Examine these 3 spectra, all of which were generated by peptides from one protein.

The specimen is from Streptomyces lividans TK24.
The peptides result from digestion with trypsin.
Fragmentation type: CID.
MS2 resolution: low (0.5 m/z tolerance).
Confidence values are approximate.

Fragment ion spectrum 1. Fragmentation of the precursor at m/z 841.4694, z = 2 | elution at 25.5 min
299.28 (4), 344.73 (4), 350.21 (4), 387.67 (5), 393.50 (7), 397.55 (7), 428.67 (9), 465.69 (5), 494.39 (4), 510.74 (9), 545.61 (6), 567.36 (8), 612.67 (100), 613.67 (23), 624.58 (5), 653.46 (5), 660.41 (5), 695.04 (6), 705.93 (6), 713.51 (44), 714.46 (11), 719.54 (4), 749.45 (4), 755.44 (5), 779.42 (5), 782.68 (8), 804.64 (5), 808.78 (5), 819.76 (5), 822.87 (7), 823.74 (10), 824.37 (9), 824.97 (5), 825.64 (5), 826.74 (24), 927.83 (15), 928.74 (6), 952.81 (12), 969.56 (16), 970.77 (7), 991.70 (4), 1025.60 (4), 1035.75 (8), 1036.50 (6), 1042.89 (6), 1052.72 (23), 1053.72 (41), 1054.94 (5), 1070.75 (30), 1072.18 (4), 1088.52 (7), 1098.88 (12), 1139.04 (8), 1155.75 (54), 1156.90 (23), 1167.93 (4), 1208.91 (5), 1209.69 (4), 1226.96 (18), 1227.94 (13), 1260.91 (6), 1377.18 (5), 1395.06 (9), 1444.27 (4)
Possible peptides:
  LDNIAGGNTLTPGAVLR (very high, 99%)
Peak assignments:
387.67 → y3
612.67 → y6
713.51 → y7
826.74 → y8
927.83 → y9
1098.88 → y11
1155.75 → y12
1226.96 → y13
755.44 → b8
969.56 → b10
1070.75 → b11
1167.93 → b12
1395.06 → b15
808.78 → y8-H2O
1208.91 → y13-H2O
567.36 → b6-NH3
624.58 → b7-NH3
952.81 → b10-NH3
1052.72 → b11-H2O
1053.72 → b11-NH3
613.67 → y6 iso1
714.46 → y7 iso1
928.74 → y9 iso1
1156.90 → y12 iso1
1227.94 → y13 iso1

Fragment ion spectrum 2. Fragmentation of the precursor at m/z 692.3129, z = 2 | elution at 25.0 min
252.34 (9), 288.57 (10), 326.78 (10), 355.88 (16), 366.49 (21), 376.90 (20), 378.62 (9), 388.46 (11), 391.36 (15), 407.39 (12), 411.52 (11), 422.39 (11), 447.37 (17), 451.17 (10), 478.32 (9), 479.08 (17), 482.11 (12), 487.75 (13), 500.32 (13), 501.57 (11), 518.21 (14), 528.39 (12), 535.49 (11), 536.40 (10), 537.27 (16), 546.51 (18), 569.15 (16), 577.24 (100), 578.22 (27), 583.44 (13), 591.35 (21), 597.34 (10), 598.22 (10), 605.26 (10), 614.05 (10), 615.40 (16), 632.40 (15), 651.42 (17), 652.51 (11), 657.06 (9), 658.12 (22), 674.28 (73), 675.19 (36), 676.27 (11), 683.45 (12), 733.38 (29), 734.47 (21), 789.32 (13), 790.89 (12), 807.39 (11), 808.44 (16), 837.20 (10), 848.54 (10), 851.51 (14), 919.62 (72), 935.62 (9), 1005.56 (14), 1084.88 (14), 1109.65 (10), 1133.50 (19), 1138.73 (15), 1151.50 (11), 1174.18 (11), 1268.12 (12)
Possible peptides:
  SYDVADGVWDTR (very high, 99%)
Peak assignments:
391.36 → y3
577.24 → y4
733.38 → y6
848.54 → y7
919.62 → y8
1133.50 → y10
651.42 → b6
807.39 → b8
447.37 → b4-H2O
518.21 → b5-H2O
683.45 → precursor-H2O(2+)
578.22 → y4 iso1

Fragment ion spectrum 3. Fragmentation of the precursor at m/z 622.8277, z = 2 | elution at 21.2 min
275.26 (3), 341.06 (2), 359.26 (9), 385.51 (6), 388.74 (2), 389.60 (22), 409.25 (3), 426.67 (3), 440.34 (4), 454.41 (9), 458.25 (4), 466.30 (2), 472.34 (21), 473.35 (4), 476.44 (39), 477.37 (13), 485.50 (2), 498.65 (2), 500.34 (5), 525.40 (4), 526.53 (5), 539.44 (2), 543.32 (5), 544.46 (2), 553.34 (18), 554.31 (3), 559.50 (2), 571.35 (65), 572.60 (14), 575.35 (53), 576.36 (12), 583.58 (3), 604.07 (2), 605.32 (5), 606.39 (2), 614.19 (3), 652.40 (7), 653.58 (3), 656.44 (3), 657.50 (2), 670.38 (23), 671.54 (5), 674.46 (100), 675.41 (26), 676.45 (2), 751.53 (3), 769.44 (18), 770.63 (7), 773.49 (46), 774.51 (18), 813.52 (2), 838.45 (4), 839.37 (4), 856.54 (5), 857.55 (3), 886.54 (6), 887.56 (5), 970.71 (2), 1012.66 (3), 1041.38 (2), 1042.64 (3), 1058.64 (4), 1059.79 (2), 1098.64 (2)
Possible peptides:
  ADGDLVVVSNAGK (very high, 99%)
Peak assignments:
275.26 → y3
476.44 → y5
575.35 → y6
674.46 → y7
773.49 → y8
886.54 → y9
1058.64 → y11
359.26 → b4
472.34 → b5
571.35 → b6
670.38 → b7
769.44 → b8
856.54 → b9
1098.64 → b12
458.25 → y5-H2O
656.44 → y7-H2O
454.41 → b5-H2O
553.34 → b6-H2O
652.40 → b7-H2O
751.53 → b8-H2O
838.45 → b9-H2O
543.32 → a6
473.35 → b5 iso1
477.37 → y5 iso1
554.31 → b6-H2O iso1
576.36 → y6 iso1
653.58 → b7-H2O iso1
671.54 → b7 iso1
675.41 → y7 iso1
770.63 → b8 iso1
774.51 → y8 iso1
857.55 → b9 iso1
887.56 → y9 iso1
1059.79 → y11 iso1

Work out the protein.
Secreted esterase (SLIV_22430, A0ABM5R5E8).

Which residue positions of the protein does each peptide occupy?
LDNIAGGNTLTPGAVLR (236-252), ADGDLVVVSNAGK (268-280), SYDVADGVWDTR (393-404).

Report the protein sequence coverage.
Residue count: 42 covered of 706 total (6%).